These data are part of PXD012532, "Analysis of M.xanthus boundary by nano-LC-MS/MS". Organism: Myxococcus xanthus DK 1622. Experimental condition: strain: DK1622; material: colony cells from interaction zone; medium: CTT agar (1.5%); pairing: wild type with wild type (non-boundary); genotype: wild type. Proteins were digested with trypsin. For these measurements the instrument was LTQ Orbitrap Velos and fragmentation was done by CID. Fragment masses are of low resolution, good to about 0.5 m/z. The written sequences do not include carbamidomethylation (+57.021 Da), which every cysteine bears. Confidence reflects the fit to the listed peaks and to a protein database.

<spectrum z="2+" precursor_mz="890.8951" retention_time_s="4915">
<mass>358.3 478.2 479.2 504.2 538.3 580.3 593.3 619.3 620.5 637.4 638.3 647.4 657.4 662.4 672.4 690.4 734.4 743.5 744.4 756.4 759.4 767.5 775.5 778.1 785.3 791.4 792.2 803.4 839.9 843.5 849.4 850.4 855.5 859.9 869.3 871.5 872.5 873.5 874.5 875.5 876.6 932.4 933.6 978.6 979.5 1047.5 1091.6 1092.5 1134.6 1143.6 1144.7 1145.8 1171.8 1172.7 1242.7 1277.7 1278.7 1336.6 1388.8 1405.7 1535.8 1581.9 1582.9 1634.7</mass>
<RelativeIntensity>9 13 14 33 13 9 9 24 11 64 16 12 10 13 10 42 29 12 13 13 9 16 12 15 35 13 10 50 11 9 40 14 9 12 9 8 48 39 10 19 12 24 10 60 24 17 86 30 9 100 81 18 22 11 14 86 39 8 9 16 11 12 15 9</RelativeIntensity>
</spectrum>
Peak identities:
647.4  y6+
734.4  y7+ +S
849.4  y8+ +D
978.6  y9+ +E
1091.6  y10+ +L
1277.7  y11+ +W
1405.7  y12+ +Q
504.2  b4+
690.4  b5+ +W
803.4  b6+ +L
932.4  b7+ +E
1047.5  b8+ +D
1134.6  b9+ +S
1336.6  b11+ +SD
1535.8  b13+ +AQ
1634.7  b14+ +V
358.3  b3-H2O+
672.4  b5-H2O+
662.4  a5+
775.5  a6+
785.3  y13++ or b6-H2O+
850.4  y8+ iso1
979.5  y9+ iso1
1092.5  y10+ iso1
1278.7  y11+ iso1
Peptide call: DPYQWLEDSSDAQVK (confidence 90%)
Modified residues: none; Formula: C78H113N19O29; Monoisotopic mass: 1779.7952 Da; Explained intensity: 49%; Protein's organism: Myxococcus xanthus; Order taken from the database: D1-Y3, S10-D11, A12-Q13